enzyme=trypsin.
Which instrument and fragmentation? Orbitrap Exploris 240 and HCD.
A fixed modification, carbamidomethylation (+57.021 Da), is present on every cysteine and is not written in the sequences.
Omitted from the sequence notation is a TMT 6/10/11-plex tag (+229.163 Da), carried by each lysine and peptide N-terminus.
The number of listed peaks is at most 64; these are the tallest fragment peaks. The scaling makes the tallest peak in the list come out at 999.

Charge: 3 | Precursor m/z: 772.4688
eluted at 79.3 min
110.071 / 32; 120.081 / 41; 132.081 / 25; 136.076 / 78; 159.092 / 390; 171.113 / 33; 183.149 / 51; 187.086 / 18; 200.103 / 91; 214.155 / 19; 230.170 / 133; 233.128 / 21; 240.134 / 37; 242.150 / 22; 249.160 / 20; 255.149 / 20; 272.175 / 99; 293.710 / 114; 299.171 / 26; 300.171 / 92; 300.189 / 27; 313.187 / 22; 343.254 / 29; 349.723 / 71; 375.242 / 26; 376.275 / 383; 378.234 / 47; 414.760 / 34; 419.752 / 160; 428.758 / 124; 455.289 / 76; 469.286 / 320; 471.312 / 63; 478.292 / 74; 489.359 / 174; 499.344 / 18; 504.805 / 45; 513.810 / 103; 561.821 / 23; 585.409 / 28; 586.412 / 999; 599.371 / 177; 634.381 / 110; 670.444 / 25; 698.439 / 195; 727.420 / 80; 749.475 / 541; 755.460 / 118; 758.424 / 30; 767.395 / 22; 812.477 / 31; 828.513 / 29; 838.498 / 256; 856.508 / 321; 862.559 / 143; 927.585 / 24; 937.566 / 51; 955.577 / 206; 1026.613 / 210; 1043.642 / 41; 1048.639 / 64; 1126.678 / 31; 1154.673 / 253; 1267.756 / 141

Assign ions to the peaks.
| m/z | ion |
|---|---|
| 136.076 | imm(Y) |
| 159.092 | imm(W) |
| 171.113 | int VA |
| 200.103 | int AQ |
| 214.155 | int QL-28 |
| 230.170 | whole tag |
| 242.150 | int QL |
| 272.175 | int LW-28 |
| 293.710 | y3(2+) |
| 299.171 | int VAQ |
| 300.171 | int LW |
| 313.187 | int AQL |
| 343.254 | b1 |
| 375.242 | y4(2+) |
| 376.275 | y1 |
| 471.312 | b2 |
| 489.359 | y2 |
| 586.412 | y3 |
| 599.371 | b3 |
| 670.444 | a4 |
| 698.439 | b4 |
| 749.475 | y4 |
| 755.460 | b5 |
| 828.513 | a6 |
| 838.498 | b6-18 |
| 856.508 | b6 |
| 862.559 | y5 |
| 927.585 | a7 |
| 937.566 | b7-18 |
| 955.577 | b7 |
| 1026.613 | b8 |
| 1048.639 | y6 |
| 1126.678 | a9 |
| 1154.673 | b9 |
| 1267.756 | b10 |

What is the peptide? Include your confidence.
LQQVGTVAQLWIYPIK
Conf.: very high

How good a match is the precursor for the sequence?
The error is +1.2 ppm, given a calculated m/z of 772.4679.

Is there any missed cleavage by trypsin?
No missed sites.

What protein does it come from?
Mitochondrial amidoxime-reducing component 1 (Mtarc1, Q9CW42), residues 55 to 70.

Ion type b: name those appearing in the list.
b1, b2, b3, b4, b5, b6, b7, b8, b9 and b10.